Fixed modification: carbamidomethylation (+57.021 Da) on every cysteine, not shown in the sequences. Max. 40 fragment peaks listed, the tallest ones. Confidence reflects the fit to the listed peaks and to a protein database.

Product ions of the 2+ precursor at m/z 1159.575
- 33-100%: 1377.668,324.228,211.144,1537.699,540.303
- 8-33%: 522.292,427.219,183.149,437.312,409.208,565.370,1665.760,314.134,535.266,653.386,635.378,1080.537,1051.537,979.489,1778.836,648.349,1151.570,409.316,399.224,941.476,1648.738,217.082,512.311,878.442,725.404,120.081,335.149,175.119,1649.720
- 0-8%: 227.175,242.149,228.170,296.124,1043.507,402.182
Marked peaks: [(1377.668, "y12"), (324.228, "internal PLL"), (211.144, "internal PL"), (1537.699, "y13"), (540.303, "b5"), (522.292, "b5-18"), (427.219, "b4"), (183.149, "internal PL-28"), (437.312, "internal PLLL"), (409.208, "b4-18"), (565.370, "internal PLLLQ"), (1665.760, "y14"), (314.134, "b3"), (535.266, "y4"), (653.386, "b6"), (635.378, "b6-18"), (1080.537, "y9"), (1051.537, "y18^2+"), (979.489, "y8"), (1778.836, "y15"), (648.349, "y5"), (1151.570, "y10"), (399.224, "a4"), (941.476, "b8"), (1648.738, "y14-17"), (217.082, "b2"), (512.311, "a5"), (878.442, "y7"), (725.404, "internal PLLLQC"), (335.149, "y2"), (175.119, "y1"), (227.175, "internal LL"), (242.149, "internal LQ"), (296.124, "b3-18"), (402.182, "internal LQC")]
Likeliest peptide: SEPLLLQCPEATTTELSLCR (high)
Modified residues: only the fixed ones | Chemical formula: C97H164N26O35S2 | Intensity explained: 95% | Measured neutral mass: 2317.135 Da | Residues the ladder does not order: S1-E2, P9-E10, T14-E15, S17-L18

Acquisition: organism=Homo sapiens. The sample: material: ejaculated spermatozoa. Protease for the digest: trypsin. Fragmented by HCD.